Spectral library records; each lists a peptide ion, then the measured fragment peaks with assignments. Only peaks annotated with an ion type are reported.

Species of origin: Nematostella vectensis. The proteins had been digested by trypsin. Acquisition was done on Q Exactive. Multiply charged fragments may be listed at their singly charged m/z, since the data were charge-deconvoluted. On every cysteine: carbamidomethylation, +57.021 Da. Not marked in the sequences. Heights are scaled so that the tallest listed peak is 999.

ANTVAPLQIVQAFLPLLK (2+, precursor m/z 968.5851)
147.112=33 "y1"
173.129=38 "internal TV-CO"
183.149=58 "internal PL-CO"
186.088=77 "b2"
201.123=30 "internal TV"
211.144=64 "internal PL"
254.151=13 "internal TVA-H2O"
260.196=38 "y2"
269.124=230 "b3-H2O"
272.160=19 "internal TVA"
282.180=14 "internal APL"
287.135=198 "b3"
324.227=36 "internal LPL"
339.201=232 "internal PLQ"
358.210=33 "a4"
368.193=194 "b4-H2O"
386.203=106 "b4"
410.236=36 "internal APLQ"
429.247=43 "a5"
439.230=152 "b5-H2O"
440.216=39 "b5-NH3"
452.284=98 "internal PLQI"
457.242=72 "b5"
470.334=399 "y4"
551.357=43 "internal PLQIV"
583.417=87 "y5"
679.416=45 "internal PLQIVQ"
730.482=74 "y6"
801.523=129 "y7"
912.560=34 "y8-NH3"
929.581=90 "y8"
1028.650=174 "y9"
1141.743=128 "y10"
1252.754=14 "y11-NH3"
1269.789=101 "y11"
1382.879=16 "y12"
1479.928=999 "y13"
1550.966=244 "y14"
Certainty: 99%

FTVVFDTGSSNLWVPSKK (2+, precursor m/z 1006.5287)
147.113=10 "y1"
171.149=37 "internal VV-CO"
185.092=16 "internal PS"
199.143=28 "internal VV"
201.123=19 "internal TV"
216.134=33 "internal SK"
219.148=17 "internal VF-CO"
221.128=52 "a2"
231.113=205 "b2-H2O"
247.144=18 "internal VF"
249.123=96 "b2"
275.208=39 "y2"
300.192=34 "internal TVV"
313.187=118 "internal PSK"
330.181=468 "b3-H2O"
348.191=164 "b3"
362.171=16 "internal VFD"
362.239=51 "y3"
364.151=19 "internal FDT"
419.265=103 "a4"
429.251=14 "b4-H2O"
441.281=58 "y4-H2O"
447.259=98 "b4"
459.292=999 "y4"
558.361=174 "y5"
576.319=13 "b5-H2O"
709.357=13 "b6"
857.528=14 "y7"
971.571=15 "y8"
998.021=25 "precursor-NH3++"
1058.593=47 "y9"
1145.625=49 "y10"
1202.650=148 "y11"
1268.630=20 "b12"
1303.700=173 "y12"
1400.709=25 "y13-H2O"
1418.726=207 "y13"
1548.787=18 "y14-NH3"
1565.792=418 "y14"
1664.872=65 "y15"
1665.863=79 "y15 isotope"
Certainty: 99%